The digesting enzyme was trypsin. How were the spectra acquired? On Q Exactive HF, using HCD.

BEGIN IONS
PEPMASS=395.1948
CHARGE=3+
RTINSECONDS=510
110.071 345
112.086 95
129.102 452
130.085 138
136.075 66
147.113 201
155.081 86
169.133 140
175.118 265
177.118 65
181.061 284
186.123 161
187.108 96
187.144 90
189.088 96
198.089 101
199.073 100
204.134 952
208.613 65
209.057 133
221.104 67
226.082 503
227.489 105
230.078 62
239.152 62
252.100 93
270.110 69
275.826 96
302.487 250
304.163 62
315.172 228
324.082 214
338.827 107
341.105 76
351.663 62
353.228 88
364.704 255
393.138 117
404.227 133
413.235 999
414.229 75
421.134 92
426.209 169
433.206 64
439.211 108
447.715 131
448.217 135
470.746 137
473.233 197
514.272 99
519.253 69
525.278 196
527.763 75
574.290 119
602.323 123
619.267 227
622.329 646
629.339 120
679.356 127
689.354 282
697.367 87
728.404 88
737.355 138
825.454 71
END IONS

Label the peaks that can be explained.
147.113 [y1 +K], 204.134 [y2 +G], 208.613 [y4(2+) +PD], 473.233 [y5 +G], 629.339 [y6 +R], 315.172 [y6(2+)], 728.404 [y7 +V], 364.704 [y7(2+)], 825.454 [y8 +P], 413.235 [y8(2+)], 275.826 [y8(3+)], 470.746 [y9(2+) +D], 527.763 [y10(2+) +N], 433.206 [b8(2+)], 129.102 [y1-H2O], 130.085 [y1-NH3], 186.123 [y2-H2O], 187.108 [y2-NH3], 404.227 [y8-H2O(2+)], 519.253 [y10-NH3(2+)], 226.082 [b2-H2O], 341.105 [b3-H2O], 155.081 [int(GP)], 230.078 [int(ND)], 270.110 [int(GPD)], 353.228 [int(PVR)], 426.209 [int(RGPD)], 622.329 [int(PVRGPD)], 112.086 [imm(R-NH3)]

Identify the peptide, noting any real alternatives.
ENDPVRGPDGK
P(correct): 0.99
Not ruled out: none close